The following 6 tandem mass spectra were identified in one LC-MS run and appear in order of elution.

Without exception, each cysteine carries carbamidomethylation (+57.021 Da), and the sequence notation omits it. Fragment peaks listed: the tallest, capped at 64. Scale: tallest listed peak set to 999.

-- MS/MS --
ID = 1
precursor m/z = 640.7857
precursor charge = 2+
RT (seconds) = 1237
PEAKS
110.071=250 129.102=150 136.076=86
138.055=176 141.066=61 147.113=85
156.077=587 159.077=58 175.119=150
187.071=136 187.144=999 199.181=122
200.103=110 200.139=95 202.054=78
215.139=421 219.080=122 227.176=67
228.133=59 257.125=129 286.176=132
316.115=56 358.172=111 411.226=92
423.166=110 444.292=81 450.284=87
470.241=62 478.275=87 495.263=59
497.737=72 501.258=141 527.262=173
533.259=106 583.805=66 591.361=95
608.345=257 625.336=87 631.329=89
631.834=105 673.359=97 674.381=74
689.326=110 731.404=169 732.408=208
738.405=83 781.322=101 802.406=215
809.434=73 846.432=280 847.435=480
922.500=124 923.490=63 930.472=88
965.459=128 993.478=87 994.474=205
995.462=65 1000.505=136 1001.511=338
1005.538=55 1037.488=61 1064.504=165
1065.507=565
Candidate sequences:
1) ADEYEYVTYK: 90%
Calculated monoisotopic mass: 1279.5608 Da
Cleavages seen: 6 of 9
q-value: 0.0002
Order taken from the database: A1-D2, Y6-V7, T8-Y9
Assignments:
* 147.11 = y1
* 411.23 = y3
* 673.36 = y5
* 802.41 = y6
* 965.46 = y7
* 187.07 = b2
* 316.12 = b3
* 129.10 = y1-H2O
* 159.08 = a2
* 136.08 = imm Y

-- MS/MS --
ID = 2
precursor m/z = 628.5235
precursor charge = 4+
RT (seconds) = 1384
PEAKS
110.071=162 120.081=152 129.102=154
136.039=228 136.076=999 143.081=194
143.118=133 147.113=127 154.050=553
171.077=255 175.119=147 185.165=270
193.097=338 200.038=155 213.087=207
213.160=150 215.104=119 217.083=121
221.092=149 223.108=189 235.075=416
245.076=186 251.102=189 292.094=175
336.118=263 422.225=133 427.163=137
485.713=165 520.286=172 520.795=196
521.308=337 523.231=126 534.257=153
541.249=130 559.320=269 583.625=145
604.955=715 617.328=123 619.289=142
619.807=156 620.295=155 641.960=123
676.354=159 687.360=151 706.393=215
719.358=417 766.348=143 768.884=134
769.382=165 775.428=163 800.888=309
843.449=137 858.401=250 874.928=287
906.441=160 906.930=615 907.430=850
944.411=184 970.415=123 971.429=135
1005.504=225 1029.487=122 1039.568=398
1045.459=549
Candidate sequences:
1) SM(ox)GYDEPDYGM(ox)GHPVHFSTVPR: 99%
Calculated monoisotopic mass: 2510.0631 Da
Cleavages seen: 12 of 21
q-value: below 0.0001
Order taken from the database: S1-M2, Y4-E6, G10-M11, G12-H13, P14-V15, S18-P21
Assignments:
* 175.12 = y1
* 559.32 = y5
* 706.39 = y6
* 843.45 = y7
* 422.23 = y7²⁺
* 1039.57 = y9
* 520.29 = y9²⁺
* 617.33 = y11²⁺
* 719.36 = y13²⁺
* 800.89 = y14²⁺
* 534.26 = y14³⁺
* 858.40 = y15²⁺
* 906.93 = y16²⁺
* 604.96 = y16³⁺
* 235.08 = b2
* 292.09 = b3
* 687.36 = y13-CH4SO²⁺
* 768.88 = y14-CH4SO²⁺
* 874.93 = y16-CH4SO²⁺
* 171.08 = b2-CH4SO
* 336.12 = int. GYD
* 110.07 = imm H
* 120.08 = imm F
* 136.08 = imm Y
* 769.38 = y14-CH4SO²⁺ isotope
* 907.43 = y16²⁺ isotope

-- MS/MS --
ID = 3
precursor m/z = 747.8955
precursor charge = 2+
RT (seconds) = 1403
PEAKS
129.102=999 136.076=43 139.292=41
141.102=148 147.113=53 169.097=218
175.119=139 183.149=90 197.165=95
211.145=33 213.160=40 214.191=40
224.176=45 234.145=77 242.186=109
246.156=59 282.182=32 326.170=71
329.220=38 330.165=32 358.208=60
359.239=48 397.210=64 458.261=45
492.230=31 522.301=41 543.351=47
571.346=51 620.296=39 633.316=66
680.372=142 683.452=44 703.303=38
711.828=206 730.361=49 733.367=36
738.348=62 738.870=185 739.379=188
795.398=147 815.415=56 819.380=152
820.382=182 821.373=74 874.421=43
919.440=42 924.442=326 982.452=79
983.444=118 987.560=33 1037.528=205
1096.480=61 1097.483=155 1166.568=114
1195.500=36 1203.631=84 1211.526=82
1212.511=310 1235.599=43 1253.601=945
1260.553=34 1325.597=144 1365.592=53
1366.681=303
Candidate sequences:
1) KISEIEDSAYLAR: 99%
Calculated monoisotopic mass: 1493.7726 Da
Cleavages seen: 11 of 12
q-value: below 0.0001
Order taken from the database: S8-A9
Assignments:
* 175.12 = y1
* 246.16 = y2
* 359.24 = y3
* 522.30 = y4
* 680.37 = y6
* 795.40 = y7
* 924.44 = y8
* 1037.53 = y9
* 1166.57 = y10
* 1253.60 = y11
* 1366.68 = y12
* 242.19 = b2
* 329.22 = b3
* 458.26 = b4
* 571.35 = b5
* 815.42 = b7
* 1235.60 = y11-H2O
* 224.18 = b2-H2O
* 214.19 = a2
* 543.35 = a5
* 739.38 = precursor-NH3²⁺
* 330.17 = int. ISE
* 136.08 = imm Y

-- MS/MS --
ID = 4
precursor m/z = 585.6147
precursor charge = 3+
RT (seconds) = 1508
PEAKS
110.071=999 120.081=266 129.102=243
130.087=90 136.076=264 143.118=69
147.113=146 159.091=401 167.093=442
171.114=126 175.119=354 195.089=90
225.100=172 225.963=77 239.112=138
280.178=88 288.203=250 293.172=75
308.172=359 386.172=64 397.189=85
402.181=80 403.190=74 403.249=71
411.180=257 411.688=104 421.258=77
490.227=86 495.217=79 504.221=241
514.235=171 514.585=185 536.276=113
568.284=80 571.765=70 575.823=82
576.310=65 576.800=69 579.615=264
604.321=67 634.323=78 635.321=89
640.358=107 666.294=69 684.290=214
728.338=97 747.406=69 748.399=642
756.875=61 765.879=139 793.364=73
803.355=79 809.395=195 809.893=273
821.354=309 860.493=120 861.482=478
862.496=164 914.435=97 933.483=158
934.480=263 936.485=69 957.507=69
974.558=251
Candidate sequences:
1) HSSSVADHWYPAELR: 99%
Calculated monoisotopic mass: 1753.8172 Da
Cleavages seen: 8 of 14
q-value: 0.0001
Order taken from the database: S3-D7, P11-E13
Assignments:
* 175.12 = y1
* 288.20 = y2
* 293.17 = y5²⁺
* 748.40 = y6
* 934.48 = y7
* 536.28 = y8²⁺
* 765.88 = y13²⁺
* 809.40 = y14²⁺
* 225.10 = b2
* 684.29 = b7
* 821.35 = b8
* 411.18 = b8²⁺
* 504.22 = b9²⁺
* 756.88 = y13-H2O²⁺
* 666.29 = b7-H2O
* 803.36 = b8-H2O
* 402.18 = b8-H2O²⁺
* 495.22 = b9-H2O²⁺
* 793.36 = a8
* 579.62 = precursor-H2O³⁺
* 143.12 = int. VA-CO
* 171.11 = int. VA
* 110.07 = imm H
* 136.08 = imm Y
* 159.09 = imm W
* 809.89 = y14²⁺ isotope

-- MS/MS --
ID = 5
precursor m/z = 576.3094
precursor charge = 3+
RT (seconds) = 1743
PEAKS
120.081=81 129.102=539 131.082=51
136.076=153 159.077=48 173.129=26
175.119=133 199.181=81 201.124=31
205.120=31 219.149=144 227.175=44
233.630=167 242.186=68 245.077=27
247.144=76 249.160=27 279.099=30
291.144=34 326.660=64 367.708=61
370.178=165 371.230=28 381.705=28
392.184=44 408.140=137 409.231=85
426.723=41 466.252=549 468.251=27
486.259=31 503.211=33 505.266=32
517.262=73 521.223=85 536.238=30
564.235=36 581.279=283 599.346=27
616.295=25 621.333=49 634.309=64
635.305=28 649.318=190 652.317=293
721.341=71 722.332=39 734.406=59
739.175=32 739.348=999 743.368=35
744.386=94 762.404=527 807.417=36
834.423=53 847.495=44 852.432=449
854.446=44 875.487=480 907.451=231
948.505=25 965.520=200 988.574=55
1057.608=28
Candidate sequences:
1) LKEDYILLSADGPHR: 99%
Calculated monoisotopic mass: 1725.9050 Da
Cleavages seen: 13 of 14
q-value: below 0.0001
Order taken from the database: P13-H14
Assignments:
* 175.12 = y1
* 409.23 = y3
* 205.12 = y3²⁺
* 466.25 = y4
* 233.63 = y4²⁺
* 581.28 = y5
* 291.14 = y5²⁺
* 652.32 = y6
* 326.66 = y6²⁺
* 739.35 = y7
* 370.18 = y7²⁺
* 852.43 = y8
* 426.72 = y8²⁺
* 965.52 = y9
* 621.33 = y11²⁺
* 743.37 = y13²⁺
* 807.42 = y14²⁺
* 242.19 = b2
* 371.23 = b3
* 486.26 = b4
* 649.32 = b5
* 762.40 = b6
* 381.71 = b6²⁺
* 875.49 = b7
* 988.57 = b8
* 634.31 = y6-H2O
* 721.34 = y7-H2O
* 834.42 = y8-H2O
* 468.25 = b4-H2O
* 744.39 = b6-H2O
* 734.41 = a6
* 847.50 = a7
* 131.08 = int. SA-CO
* 159.08 = int. SA
* 173.13 = int. LS-CO
* 199.18 = int. IL-CO
* 201.12 = int. LS
* 227.18 = int. IL
* 245.08 = int. ED
* 279.10 = int. DY
* 392.18 = int. DYI
* 408.14 = int. EDY
* 505.27 = int. DYIL
* 521.22 = int. EDYI
* 536.24 = int. KEDY
* 136.08 = imm Y

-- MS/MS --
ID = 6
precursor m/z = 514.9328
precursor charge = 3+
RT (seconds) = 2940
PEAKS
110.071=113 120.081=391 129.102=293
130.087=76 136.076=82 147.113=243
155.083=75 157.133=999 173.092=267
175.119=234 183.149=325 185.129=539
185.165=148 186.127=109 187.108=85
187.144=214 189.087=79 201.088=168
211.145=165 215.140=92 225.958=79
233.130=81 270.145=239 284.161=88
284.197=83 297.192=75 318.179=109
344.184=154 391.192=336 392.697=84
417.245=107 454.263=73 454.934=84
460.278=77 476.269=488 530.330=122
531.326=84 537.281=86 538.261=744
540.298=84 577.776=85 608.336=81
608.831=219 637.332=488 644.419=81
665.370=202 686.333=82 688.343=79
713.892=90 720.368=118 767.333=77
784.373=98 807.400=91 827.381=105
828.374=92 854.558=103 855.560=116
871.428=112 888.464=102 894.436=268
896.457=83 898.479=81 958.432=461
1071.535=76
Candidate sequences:
1) ALVSTISSM(ox)VFSER: 99%
Calculated monoisotopic mass: 1541.7759 Da
Cleavages seen: 8 of 13
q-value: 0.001
Order taken from the database: A1-L2, S4-I6, S12-E13
Assignments:
* 175.12 = y1
* 391.19 = y3
* 538.26 = y4
* 637.33 = y5
* 784.37 = y6
* 958.43 = y8
* 185.13 = b2
* 284.20 = b3
* 720.37 = y6-CH4SO
* 767.33 = y6-NH3
* 807.40 = y7-CH4SO
* 894.44 = y8-CH4SO
* 577.78 = y10-H2O²⁺
* 454.26 = b5-H2O
* 157.13 = a2
* 187.11 = int. VS
* 187.14 = int. TI-CO
* 189.09 = int. ST
* 215.14 = int. TI
* 120.08 = imm F

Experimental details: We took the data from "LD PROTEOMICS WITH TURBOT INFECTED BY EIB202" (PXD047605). Species of origin: Scophthalmus maximus. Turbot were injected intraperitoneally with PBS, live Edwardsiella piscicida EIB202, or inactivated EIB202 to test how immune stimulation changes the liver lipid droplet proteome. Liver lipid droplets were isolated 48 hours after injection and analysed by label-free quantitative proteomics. The sample: material: liver lipid droplets; time: 48 hours post-injection; treatment: PBS injection (control). Enzyme: trypsin. Data were collected with HCD fragmentation on Q Exactive HF.